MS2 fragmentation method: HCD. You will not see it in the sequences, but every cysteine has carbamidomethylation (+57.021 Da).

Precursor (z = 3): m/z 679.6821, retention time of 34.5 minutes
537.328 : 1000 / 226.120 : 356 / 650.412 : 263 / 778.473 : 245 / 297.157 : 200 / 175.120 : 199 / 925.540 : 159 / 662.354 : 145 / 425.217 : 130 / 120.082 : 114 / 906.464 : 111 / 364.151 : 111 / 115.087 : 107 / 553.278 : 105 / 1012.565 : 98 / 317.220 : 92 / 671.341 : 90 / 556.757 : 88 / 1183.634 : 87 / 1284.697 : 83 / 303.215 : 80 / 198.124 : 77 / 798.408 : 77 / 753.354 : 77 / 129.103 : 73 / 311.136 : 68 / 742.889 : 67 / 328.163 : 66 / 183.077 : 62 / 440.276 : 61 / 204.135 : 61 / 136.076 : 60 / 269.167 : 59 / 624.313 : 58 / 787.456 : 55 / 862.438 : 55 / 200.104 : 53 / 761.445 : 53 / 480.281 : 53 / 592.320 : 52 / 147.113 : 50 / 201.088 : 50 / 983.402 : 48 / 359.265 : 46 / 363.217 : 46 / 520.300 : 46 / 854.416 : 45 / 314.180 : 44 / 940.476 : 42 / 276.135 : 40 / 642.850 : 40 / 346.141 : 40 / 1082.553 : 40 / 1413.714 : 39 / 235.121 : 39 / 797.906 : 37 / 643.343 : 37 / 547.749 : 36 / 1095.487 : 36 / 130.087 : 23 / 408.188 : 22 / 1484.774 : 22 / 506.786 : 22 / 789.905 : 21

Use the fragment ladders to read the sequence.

The uncharged mass of the precursor at m/z 679.6821 (3+) is 2036.024 Da.

y ladder from the C-terminus, baseline water + proton = 19.018:
y1 175.120: +156.102 = R
y2 303.215: +128.095 = K
y3 440.276: +137.061 = H
y4 537.328: +97.052 = P
y5 650.412: +113.084 = L/I
y6 778.473: +128.061 = Q
y7 925.540: +147.067 = F
y8 1012.565: +87.025 = S
y10 1183.634: +171.069 = a gap that fits G + N (order open)
y11 1284.697: +101.063 = T
y13 1484.774: +200.077 = a gap that fits A + E (order open)
Going from the last y ion to the whole peptide (MH+): 552.26 = an open gap

b-ion ladder, read starting at the N-terminus, from a single proton (1.007):
b2 226.120: +225.113 = a gap that fits P + Q (order open)
b3 297.157: +71.037 = A
b4 425.217: +128.060 = Q
b5 553.278: +128.061 = Q
b6 624.313: +71.035 = A
b7 753.354: +129.041 = E
b8 854.416: +101.062 = T

Sequence with mass gaps: <gap 225.113>AQQAET<gap 171.069>SFQLPHKR. Leu and Ile weigh the same, so both are written L.

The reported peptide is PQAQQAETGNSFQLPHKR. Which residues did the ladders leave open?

225.113 = PQ (calculated 225.111)
171.069 = GN (calculated 171.064)
Its calculated mass is 2036.019 Da, and the precursor gives 2036.024.

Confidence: confident, 99%
Peak assignments:
m/z 120.082: imm. F
m/z 175.120: y(1)
m/z 183.077: int(AE-H2O)
m/z 198.124: a(2)
m/z 200.104: int(QA)
m/z 201.088: int(AE)
m/z 226.120: b(2)
m/z 235.121: int(PH)
m/z 269.167: y(4)(2+)
m/z 276.135: int(FQ)
m/z 297.157: b(3)
m/z 303.215: y(2)
m/z 328.163: int(QAQ)
m/z 363.217: int(PHK)
m/z 408.188: b(4)-NH3
m/z 425.217: b(4)
m/z 440.276: y(3)
m/z 506.786: y(8)(2+)
m/z 520.300: y(4)-NH3
m/z 537.328: y(4)
m/z 553.278: b(5)
m/z 592.320: y(10)(2+)
m/z 624.313: b(6)
m/z 642.850: y(11)(2+)
m/z 650.412: y(5)
m/z 742.889: y(13)(2+)
m/z 753.354: b(7)
m/z 761.445: y(6)-NH3
m/z 778.473: y(6)
m/z 797.906: y(14)-H2O(2+)
m/z 798.408: y(14)-NH3(2+)
m/z 854.416: b(8)
m/z 862.438: y(15)-NH3(2+)
m/z 906.464: y(16)(2+)
m/z 925.540: y(7)
m/z 1012.565: y(8)
m/z 1095.487: b(11)-NH3
m/z 1183.634: y(10)
m/z 1284.697: y(11)
m/z 1413.714: y(12)
m/z 1484.774: y(13)